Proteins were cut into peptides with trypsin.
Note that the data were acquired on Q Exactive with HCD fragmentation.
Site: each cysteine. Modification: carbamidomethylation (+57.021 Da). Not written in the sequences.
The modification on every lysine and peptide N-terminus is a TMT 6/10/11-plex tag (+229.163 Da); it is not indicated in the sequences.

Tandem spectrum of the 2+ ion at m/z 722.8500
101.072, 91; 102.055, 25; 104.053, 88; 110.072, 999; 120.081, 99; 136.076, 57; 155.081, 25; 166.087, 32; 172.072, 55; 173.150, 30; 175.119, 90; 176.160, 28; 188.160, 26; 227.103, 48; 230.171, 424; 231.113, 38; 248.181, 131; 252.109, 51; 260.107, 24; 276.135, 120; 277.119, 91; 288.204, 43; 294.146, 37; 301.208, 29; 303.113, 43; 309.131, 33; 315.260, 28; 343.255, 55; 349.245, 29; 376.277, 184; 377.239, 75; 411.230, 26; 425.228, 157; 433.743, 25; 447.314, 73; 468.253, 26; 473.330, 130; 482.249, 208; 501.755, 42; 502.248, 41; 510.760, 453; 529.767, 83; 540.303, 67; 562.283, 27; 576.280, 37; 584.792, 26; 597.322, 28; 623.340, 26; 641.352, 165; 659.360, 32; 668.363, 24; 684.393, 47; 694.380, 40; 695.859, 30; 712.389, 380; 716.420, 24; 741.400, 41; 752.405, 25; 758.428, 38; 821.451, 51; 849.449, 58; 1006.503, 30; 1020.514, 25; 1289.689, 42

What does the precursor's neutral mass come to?
With 1.00728 as the proton mass, (m/z − 1.00728) × 2 = 1443.685 Da.

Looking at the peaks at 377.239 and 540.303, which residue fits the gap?
Difference 163.064, in line with tyrosine (Y) (residue mass 163.063).

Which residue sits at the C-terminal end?
That is phenylalanine (F).

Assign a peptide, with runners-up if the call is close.
FYTAHNGMQF
Confidence: 99%

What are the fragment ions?
110.072 (imm. H); 510.760 (b7^2); 230.171 (cleaved tag); 712.389 (b4); 482.249 (b6^2); 641.352 (b3); 425.228 (b5^2); 276.135 (y2-18); 120.081 (imm. F); 277.119 (y2-17); 101.072 (imm. Q); 104.053 (imm. M); 377.239 (b1); 540.303 (b2); 849.449 (b5); 136.076 (imm. Y); 172.072 (int NG); 252.109 (int HN); 821.451 (a5); 684.393 (a4); 303.113 (int NGM); 501.755 (b7-18^2); 502.248 (b7-17^2); 694.380 (b4-18); 294.146 (y2); 576.280 (b8^2); 309.131 (int HNG); 166.087 (y1); 349.245 (a1); 623.340 (b3-18); 1020.514 (b7); 260.107 (int MQ)